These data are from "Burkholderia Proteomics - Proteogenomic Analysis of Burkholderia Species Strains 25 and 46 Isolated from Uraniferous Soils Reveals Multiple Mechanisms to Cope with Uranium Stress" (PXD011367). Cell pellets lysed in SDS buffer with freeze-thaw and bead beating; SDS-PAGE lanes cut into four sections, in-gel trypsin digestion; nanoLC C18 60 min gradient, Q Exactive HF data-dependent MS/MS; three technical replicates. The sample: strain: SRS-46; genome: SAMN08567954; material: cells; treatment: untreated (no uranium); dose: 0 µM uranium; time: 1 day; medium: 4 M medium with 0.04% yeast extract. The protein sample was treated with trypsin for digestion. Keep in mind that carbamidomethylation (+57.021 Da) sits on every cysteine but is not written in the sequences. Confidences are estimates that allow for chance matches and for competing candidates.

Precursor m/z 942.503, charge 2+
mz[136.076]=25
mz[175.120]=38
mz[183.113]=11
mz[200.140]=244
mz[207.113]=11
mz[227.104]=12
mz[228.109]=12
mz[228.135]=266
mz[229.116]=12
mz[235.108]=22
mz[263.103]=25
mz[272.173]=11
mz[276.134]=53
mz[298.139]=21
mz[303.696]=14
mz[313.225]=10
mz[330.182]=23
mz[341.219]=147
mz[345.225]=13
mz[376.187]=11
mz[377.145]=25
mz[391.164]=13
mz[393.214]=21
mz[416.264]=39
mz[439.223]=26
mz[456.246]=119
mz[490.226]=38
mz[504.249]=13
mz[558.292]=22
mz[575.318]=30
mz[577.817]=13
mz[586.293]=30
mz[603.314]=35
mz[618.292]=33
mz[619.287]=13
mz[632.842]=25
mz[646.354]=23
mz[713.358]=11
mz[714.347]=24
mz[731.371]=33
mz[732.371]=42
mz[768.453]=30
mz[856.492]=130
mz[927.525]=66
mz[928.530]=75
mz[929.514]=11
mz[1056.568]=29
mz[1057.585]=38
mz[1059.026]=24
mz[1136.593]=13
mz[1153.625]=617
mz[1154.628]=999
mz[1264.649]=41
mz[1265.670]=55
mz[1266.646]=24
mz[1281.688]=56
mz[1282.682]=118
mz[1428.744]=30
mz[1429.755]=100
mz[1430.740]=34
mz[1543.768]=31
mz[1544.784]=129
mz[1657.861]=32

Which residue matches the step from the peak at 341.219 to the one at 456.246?
Gap of 115.027 observed, consistent with residue mass 115.027 for aspartate (D).

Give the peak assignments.
y11 = 1153.625, b2 = 228.135, a2 = 200.140, b3 = 341.219, y8 = 856.492, b4 = 456.246, y9 iso1 = 928.530, y9 = 927.525, y12 = 1281.688, int. FQ = 276.134, y12-NH3 = 1264.649, y4 = 416.264, y1 = 175.120, b5 = 603.314, b6 = 731.371, y14 = 1543.768, y13 = 1428.744, b5-NH3 = 586.293, a5 = 575.318, y10 = 1056.568, b4-NH3 = 439.223, int. DF = 263.103, b6-NH3 = 714.347, y6 = 646.354, int. DF-CO = 235.108, int. PEA = 298.139, int. LDFQ = 504.249, y11-NH3 = 1136.593, int. DFQ = 391.164, y3 = 345.225, int. PE = 227.104, int. LDF = 376.187, b6-H2O = 713.358, a3 = 313.225

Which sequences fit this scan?
NLLDFQPEAPITEAGLR
Estimated probability: 99%
Runners-up: none close